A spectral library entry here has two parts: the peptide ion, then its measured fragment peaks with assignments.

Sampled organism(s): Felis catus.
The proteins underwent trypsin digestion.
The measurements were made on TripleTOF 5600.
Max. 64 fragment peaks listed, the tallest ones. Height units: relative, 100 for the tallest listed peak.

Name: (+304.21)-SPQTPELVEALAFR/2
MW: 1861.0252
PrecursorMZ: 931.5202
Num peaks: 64
141.09 3
141.10 4
143.10 6
145.11 6
147.11 5
175.12 9 y1
201.18 13
203.18 4
219.19 9
221.20 3
227.10 4
305.17 3 y2-NH3
305.22 6 cleaved tag
311.14 5
362.23 7
364.24 3
364.25 3 a1
374.23 21
374.24 10
392.21 4
392.24 57 b1
393.24 4
404.29 3
418.29 3
577.35 10 y5
577.37 6
617.34 4
617.37 3 b3
706.39 3 y6
718.40 5 b4
718.43 5
726.99 3
767.40 9
767.92 4
805.47 3 y7
913.51 3
918.53 8 y8
918.57 4
922.52 12 prec-H2O(2+)
1116.49 3
1144.62 23 y10
1144.66 26
1144.70 6
1201.68 3
1242.81 4
1245.66 9
1245.69 6 y11
1245.73 3
1245.75 4
1355.72 4 y12-H2O
1356.70 4 y12-NH3
1373.72 5 y12
1373.77 3
1452.98 4
1453.01 4
1470.71 4
1470.76 24
1470.81 100 y13
1470.87 11
1471.75 4
1471.84 15
1493.81 3
1534.78 5
1798.01 6
ID confidence: 99%

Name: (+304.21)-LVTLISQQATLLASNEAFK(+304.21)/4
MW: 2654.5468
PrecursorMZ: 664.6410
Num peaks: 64
143.11 9
145.10 12
187.14 13
201.18 25
203.18 13
205.18 12
215.14 13
219.19 30
221.20 11
223.20 15
227.18 9 internal-LI
240.10 9
255.09 9
262.23 8
268.17 10
305.21 15
315.14 8
327.13 12
331.12 9 internal-SNE
344.16 15 internal-SQQ
380.20 8
383.19 8
418.29 47 b1
418.32 17
451.32 100 y1
457.25 8
475.27 10
493.29 11
515.25 9
517.36 47 b2
522.34 9
564.33 35
598.38 79 y2
598.40 25
600.40 58 b3-H2O
618.41 68 b3
669.41 11
669.42 18 y3
687.48 8
703.49 13
711.40 21
711.47 9
713.46 15
713.49 24 b4-H2O
731.46 22
731.50 50 b4
732.53 8
747.46 16
780.44 8
839.42 14
839.45 16
839.48 20
844.55 26
844.58 39 b5
844.61 23
879.48 8
913.59 10 b6-H2O
931.60 13 b6
939.58 10
952.53 20
959.60 12
999.55 14 y6
1059.66 12 b7
1183.66 10 y8
ID confidence: 99%